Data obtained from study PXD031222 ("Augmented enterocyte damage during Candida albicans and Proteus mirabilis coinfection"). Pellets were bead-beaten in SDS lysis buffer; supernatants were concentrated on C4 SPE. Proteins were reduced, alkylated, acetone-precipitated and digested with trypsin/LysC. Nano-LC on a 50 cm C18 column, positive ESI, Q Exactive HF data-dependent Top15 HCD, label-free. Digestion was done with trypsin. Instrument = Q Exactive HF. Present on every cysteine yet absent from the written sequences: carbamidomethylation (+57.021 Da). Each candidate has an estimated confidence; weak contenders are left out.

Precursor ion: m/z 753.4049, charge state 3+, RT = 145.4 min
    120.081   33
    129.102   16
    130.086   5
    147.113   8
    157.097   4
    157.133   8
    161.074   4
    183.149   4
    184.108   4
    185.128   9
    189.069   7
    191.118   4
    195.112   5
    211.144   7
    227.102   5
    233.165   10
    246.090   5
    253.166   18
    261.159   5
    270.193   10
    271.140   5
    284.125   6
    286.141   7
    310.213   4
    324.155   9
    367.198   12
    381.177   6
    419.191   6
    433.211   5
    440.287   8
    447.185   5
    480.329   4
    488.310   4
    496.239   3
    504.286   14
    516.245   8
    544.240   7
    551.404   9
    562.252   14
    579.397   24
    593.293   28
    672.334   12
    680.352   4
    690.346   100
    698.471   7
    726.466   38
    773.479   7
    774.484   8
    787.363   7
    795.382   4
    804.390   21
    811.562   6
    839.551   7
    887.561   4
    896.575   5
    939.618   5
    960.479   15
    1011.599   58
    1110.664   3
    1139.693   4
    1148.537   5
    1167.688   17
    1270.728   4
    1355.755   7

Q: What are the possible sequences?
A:
1) IRPLVFIGDVGMGVNPPEGYK, near certain

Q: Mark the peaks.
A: {"imm F": 120.081, "y1-H2O": 129.102, "y1-NH3": 130.086, "y1": 147.113, "VG internal": 157.097, "GM-CO internal": 161.074, "PL-CO internal": 183.149, "GM internal": 189.069, "PP internal": 195.112, "PL internal": 211.144, "PE internal": 227.102, "FI-CO internal": 233.165, "GMG internal": 246.090, "b2-NH3": 253.166, "FI internal": 261.159, "b2": 270.193, "GVN internal": 271.140, "PEG internal": 284.125, "IGD internal": 286.141, "PLV internal": 310.213, "PPE internal": 324.155, "y3": 367.198, "PPEG internal": 381.177, "FIGD internal": 433.211, "PEGY internal": 447.185, "b4": 480.329, "y4": 496.239, "PPEGY internal": 544.240, "a5": 551.404, "b5": 579.397, "y5": 593.293, "y6-H2O": 672.334, "y6": 690.346, "a6": 698.471, "b6": 726.466, "y7-NH3": 787.363, "y7": 804.390, "b7": 839.551, "b8": 896.575, "y9": 960.479, "b9": 1011.599, "b10": 1110.664, "a11": 1139.693, "y11": 1148.537, "b11": 1167.688, "b13": 1355.755}

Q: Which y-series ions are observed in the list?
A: y1, y3, y4, y5, y6, y7, y9 and y11.

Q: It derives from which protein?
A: Branched-chain-amino-acid aminotransferase (ilvE, B4F1U2, Proteus mirabilis), residues 96 to 116.